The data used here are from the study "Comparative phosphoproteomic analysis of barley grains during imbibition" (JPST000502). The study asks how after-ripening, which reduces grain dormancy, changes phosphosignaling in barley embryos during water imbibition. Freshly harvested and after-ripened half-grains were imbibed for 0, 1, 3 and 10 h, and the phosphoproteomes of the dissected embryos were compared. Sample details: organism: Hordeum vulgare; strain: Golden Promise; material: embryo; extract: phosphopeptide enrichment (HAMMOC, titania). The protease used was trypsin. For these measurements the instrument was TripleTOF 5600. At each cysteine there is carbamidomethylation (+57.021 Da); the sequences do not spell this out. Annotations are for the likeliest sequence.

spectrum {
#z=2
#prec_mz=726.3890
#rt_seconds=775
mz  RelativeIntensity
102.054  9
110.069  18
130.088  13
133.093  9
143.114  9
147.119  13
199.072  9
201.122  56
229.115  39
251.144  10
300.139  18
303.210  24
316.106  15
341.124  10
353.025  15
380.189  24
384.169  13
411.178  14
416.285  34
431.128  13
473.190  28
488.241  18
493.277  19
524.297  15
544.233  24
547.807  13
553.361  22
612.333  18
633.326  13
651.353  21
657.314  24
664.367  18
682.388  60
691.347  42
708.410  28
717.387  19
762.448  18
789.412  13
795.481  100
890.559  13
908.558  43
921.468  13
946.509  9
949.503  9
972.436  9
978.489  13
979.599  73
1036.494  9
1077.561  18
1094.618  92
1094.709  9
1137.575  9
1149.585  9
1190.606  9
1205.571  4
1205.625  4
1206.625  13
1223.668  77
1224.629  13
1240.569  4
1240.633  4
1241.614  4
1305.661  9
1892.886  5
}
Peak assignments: immonium E (102.054), immonium H (110.069), y1-NH3 (130.088), a2 (201.122), b2 (229.115), y4 (416.285), b4 (473.190), int LLEH (493.277), b5 (544.233), y10 2+ (547.807), y11 2+ (612.333), b6 (657.314), y6-H2O (664.367), y6 (682.388), p-H2O 2+ (717.387), y7 (795.481), y8-H2O (890.559), y8 (908.558), y9 (979.599), b9 (1036.494), y10 (1094.618), b10 (1149.585), y11-NH3 (1206.625), y11 (1223.668), b12 (1305.661)
Best match: DIEDALLEHLGVK 0.99
Mods: none; Formula: C64H106N16O22; Precursor error: -2.3 ppm; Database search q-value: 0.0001; Residues the ladder does not order: D1-I2, E8-H9, G11-V12